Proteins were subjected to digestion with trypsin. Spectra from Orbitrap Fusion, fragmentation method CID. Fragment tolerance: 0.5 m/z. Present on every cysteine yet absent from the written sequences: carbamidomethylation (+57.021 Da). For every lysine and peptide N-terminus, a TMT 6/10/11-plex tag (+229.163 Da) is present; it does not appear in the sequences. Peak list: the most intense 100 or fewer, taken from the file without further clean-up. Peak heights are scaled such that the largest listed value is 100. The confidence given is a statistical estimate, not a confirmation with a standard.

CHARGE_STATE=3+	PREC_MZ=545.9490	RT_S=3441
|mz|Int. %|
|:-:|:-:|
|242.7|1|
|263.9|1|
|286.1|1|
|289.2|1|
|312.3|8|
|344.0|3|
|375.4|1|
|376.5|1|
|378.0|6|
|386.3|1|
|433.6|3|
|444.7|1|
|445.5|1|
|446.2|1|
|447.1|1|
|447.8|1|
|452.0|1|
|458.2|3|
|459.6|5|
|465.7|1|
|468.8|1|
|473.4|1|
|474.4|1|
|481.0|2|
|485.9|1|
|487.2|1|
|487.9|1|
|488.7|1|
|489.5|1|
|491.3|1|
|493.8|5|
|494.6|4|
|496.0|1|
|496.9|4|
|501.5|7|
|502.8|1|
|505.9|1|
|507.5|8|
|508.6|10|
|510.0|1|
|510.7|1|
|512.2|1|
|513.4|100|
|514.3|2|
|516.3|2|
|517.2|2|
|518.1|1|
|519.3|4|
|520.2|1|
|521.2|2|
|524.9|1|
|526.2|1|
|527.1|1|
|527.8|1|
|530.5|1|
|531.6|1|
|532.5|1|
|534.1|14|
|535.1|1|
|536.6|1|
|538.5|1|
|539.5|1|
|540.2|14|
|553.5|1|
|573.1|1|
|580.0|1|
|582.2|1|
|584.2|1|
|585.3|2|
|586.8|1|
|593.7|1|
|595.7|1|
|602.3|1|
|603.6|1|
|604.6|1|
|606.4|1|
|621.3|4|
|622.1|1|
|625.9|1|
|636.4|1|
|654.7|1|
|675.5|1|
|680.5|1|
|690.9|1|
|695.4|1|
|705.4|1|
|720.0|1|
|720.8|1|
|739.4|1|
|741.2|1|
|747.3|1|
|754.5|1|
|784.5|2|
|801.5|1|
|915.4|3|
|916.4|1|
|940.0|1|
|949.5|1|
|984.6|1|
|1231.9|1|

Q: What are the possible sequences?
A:
- RPAS[Phospho]MYSTGK | very strong

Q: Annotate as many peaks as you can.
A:
prec-H3PO4(3+): 513.4
y3: 534.1
prec-H2O(3+): 540.2
b6(2+): 508.6
b4-H3PO4(2+): 312.3
b5-H3PO4(2+): 378.0
b6-H3PO4(2+): 459.6
y4: 621.3
y6: 915.4
y6(2+): 458.2
y3-H2O: 516.3
y3 13C: 535.1
y4 13C: 622.1
y6 13C: 916.4

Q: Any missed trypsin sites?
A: No.

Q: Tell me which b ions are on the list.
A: b6.

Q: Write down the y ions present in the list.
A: y3, y4 and y6.